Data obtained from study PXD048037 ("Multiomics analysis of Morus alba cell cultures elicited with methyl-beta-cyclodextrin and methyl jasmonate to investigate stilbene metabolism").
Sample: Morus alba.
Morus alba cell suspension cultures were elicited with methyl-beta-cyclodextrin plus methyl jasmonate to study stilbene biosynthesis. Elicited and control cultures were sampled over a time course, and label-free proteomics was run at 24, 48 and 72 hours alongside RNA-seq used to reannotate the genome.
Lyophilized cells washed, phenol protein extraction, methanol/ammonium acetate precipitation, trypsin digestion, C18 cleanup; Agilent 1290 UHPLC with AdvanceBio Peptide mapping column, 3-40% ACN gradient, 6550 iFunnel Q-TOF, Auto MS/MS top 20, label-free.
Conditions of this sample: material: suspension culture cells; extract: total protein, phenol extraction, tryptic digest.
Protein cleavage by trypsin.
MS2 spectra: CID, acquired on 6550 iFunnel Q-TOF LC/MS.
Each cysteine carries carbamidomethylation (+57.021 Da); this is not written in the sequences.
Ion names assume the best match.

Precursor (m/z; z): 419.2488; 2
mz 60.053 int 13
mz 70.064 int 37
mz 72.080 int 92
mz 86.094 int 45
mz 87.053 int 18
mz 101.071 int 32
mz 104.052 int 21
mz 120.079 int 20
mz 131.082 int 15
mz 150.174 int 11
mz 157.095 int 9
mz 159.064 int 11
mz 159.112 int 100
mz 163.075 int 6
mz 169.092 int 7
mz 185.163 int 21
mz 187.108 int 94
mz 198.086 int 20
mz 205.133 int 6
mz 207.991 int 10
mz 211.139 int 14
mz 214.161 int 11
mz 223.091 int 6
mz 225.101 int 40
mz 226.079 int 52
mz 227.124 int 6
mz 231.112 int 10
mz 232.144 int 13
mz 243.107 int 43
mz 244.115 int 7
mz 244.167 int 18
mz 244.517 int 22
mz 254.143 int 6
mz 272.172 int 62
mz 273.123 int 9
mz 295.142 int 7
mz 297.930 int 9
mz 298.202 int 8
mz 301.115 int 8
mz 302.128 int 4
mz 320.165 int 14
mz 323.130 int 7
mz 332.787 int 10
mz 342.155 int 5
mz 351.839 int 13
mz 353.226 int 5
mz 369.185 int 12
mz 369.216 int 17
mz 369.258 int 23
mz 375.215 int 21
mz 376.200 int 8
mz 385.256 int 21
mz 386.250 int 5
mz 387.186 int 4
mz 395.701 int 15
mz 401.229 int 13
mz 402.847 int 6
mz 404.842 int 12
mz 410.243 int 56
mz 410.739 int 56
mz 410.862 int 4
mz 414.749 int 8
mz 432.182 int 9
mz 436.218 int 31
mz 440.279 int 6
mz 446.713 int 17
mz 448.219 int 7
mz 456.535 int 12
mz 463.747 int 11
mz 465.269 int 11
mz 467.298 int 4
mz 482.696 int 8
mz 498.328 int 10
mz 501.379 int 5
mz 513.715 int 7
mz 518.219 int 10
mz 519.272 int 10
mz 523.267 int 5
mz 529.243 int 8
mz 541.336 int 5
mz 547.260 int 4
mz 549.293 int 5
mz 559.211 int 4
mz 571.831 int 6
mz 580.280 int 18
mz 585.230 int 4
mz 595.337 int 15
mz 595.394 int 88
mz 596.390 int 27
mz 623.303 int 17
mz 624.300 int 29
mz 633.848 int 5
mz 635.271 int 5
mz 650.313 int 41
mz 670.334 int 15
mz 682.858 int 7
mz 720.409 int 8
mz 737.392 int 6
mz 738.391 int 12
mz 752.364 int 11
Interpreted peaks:
- y2 +PR, 272.172
- y3 +L, 385.256
- y5 +PL, 595.394
- y5++, 298.202
- b2 +QN, 243.107
- b2-H2O, 225.101
- b4-NH3, 436.218
- a1, 101.071
- prec-H2O++, 410.243
- prec-NH3++, 410.739
- Imm-P, 70.064
Rank 1: QNPLLPR
Confidence: 0.65